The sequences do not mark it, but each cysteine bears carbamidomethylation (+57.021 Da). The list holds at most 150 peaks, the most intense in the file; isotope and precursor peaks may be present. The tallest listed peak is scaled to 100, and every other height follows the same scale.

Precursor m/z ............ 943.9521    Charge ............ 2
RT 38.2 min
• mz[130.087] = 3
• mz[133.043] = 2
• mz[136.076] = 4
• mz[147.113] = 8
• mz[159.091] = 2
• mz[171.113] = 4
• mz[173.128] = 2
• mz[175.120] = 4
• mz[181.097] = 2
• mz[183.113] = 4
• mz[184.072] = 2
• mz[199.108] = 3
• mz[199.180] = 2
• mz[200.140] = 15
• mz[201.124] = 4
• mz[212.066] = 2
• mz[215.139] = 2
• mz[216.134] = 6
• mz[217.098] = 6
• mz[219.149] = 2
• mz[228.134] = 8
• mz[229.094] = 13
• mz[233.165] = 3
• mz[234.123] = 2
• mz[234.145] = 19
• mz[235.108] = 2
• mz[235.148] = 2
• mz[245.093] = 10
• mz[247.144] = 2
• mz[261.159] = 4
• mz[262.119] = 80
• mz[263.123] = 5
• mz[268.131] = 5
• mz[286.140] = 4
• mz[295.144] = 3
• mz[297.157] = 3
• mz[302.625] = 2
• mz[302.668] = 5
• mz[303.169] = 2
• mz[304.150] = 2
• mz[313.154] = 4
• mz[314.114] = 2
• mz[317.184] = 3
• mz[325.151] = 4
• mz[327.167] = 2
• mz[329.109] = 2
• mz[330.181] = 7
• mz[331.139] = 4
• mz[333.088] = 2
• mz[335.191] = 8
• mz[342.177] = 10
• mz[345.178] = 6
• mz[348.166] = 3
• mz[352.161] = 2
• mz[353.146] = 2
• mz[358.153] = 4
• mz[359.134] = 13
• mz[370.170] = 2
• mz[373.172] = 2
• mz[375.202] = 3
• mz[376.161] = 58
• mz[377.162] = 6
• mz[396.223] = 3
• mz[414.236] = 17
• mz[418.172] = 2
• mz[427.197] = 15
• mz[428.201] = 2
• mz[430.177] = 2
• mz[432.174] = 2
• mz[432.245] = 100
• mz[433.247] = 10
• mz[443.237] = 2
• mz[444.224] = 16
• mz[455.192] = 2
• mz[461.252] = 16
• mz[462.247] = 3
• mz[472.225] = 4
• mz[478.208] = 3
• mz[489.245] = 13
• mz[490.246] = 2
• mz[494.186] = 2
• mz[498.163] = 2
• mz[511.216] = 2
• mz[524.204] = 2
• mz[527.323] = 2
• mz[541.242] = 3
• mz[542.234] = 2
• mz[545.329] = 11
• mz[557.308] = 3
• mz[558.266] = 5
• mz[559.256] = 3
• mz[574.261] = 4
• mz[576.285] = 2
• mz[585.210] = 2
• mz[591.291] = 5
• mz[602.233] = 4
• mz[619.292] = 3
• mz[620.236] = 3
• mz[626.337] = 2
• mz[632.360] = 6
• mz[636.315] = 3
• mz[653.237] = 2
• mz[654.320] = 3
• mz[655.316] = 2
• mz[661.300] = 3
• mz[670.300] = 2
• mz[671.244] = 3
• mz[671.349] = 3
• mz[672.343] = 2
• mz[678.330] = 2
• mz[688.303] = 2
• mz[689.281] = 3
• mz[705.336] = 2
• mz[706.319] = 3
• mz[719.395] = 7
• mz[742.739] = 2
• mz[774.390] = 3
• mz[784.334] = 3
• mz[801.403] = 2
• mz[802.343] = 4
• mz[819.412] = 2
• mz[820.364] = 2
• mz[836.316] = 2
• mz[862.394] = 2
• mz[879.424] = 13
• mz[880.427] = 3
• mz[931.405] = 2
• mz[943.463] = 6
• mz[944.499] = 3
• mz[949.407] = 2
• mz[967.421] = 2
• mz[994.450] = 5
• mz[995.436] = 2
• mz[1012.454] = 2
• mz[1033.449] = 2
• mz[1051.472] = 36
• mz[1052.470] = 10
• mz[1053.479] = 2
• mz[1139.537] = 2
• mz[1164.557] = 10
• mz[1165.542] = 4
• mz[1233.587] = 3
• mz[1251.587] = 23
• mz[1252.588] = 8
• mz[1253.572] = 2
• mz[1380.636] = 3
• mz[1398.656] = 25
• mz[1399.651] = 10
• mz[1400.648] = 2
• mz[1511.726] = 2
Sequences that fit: {"FNNIFSLGDCSSLPTSK": 0.99}
Modifications: only the fixed ones
Molecular formula: C82H127N21O28S
Calculated mass: 1885.8880 Da
Share of listed intensity explained: 73%
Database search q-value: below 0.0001
From protein: Sulfide:quinone oxidoreductase, mitochondrial (EmuJ_001157900, A0A068YGQ7)
Protein positions: 358-374
Taxon: Echinococcus multilocularis
Measured neutral mass: 1885.890 Da
Assignments: 432.25 [y4] | 262.12 [b2] | 376.16 [b3] | 1051.47 [y10] | 1398.66 [y13] | 1251.59 [y12] | 234.15 [y2] | 414.24 [y4-H2O] | 461.25 [a4] | 200.14 [int. NI-CO] | 879.42 [y8] | 359.13 [b3-NH3] | 229.09 [int. NN] | 489.25 [b4] | 545.33 [y5] | 1164.56 [y11] | 245.09 [b2-NH3] | 433.25 [y4 M+1] | 1399.65 [y13 M+1] | 342.18 [int. NNI] | 1052.47 [y10 M+1] | 1252.59 [y12 M+1] | 228.13 [int. NI] | 335.19 [y3] | 147.11 [y1] | 719.40 [y7] | 632.36 [y6] | 216.13 [y2-H2O] | 217.10 [int. FS-H2O] | 377.16 [b3 M+1] | 994.45 [y9] | 263.12 [b2 M+1] | 358.15 [b3-H2O] | 261.16 [int. IF] | 183.11 [int. SL-H2O] | 286.14 [int. LGD] | 171.11 [int. LG] | 201.12 [int. SL] | 348.17 [a3] | 375.20 [int. NIF] | 199.11 [int. PT] | 880.43 [y8 M+1] | 619.29 [b5-NH3] | 130.09 [y1-NH3] | 233.17 [int. IF-CO] | 1380.64 [y13-H2O] | 636.32 [b5] | 706.32 [b6-NH3] | 317.18 [y3-H2O] | 1233.59 [y12-H2O] | 181.10 [int. PT-H2O] | 173.13 [int. SL-CO] | 133.04 [immonium C(cam)] | 1400.65 [y13 M+2] | 234.12 [a2] | 490.25 [b4 M+1] | 1053.48 [y10 M+2] | 235.11 [int. FS] | 527.32 [y5-H2O] | 373.17 [int. SLGD] | 705.34 [b6-H2O] | 235.15 [y2 M+1] | 862.39 [y8-NH3] | 333.09 [int. GDC]

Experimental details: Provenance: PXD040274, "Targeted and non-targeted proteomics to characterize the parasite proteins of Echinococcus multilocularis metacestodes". Sample origin: Echinococcus multilocularis. Digestion enzyme: trypsin. MS/MS fragmentation: HCD.